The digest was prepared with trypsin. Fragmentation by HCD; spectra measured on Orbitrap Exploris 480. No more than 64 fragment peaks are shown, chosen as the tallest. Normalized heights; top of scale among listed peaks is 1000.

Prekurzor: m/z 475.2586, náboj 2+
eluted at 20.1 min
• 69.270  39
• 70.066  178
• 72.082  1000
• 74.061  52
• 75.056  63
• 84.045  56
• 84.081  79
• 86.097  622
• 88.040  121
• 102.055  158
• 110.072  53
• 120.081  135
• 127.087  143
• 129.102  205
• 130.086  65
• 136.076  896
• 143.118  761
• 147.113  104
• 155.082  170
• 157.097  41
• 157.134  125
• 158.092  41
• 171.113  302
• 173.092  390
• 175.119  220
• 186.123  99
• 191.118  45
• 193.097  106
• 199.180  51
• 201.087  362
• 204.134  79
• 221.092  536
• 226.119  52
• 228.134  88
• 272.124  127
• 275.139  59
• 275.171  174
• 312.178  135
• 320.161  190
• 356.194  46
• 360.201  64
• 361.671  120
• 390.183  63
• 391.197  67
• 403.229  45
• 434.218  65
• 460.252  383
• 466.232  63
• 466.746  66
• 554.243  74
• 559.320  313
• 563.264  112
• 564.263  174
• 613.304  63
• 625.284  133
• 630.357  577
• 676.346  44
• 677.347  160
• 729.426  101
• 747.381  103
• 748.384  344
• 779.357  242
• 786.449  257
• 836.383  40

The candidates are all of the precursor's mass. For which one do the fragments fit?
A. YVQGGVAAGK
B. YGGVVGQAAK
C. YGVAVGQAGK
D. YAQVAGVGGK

Selected: C, YGVAVGQAGK. Counting the matched b and y ions gives 6 for A, 4 for B, 12 for C and 3 for D.

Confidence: 99%
Fragment ions:
72.082	immonium V
136.076	immonium Y
143.118	internal VA-CO
630.357	y7
221.092	b2
460.252	y5
559.320	y6
171.113	internal VA
786.449	y9
129.102	y1-H2O
320.161	b3
275.171	y3
193.097	a2
147.113	y1
729.426	y8
186.123	y2-H2O
228.134	internal GVA
204.134	y2
84.081	immonium K-NH3
391.197	b4
466.746	p-NH3^2
130.086	y1-NH3
84.045	immonium Q-NH3
356.194	internal AVGQ
403.229	y4
157.097	internal GV
Likely also present: AEAIEQMR (2+, m/z 474.23): y1 175.119, b2 201.087, b3 272.124, y3 434.218, y4 563.264, y5 676.346, y6 747.381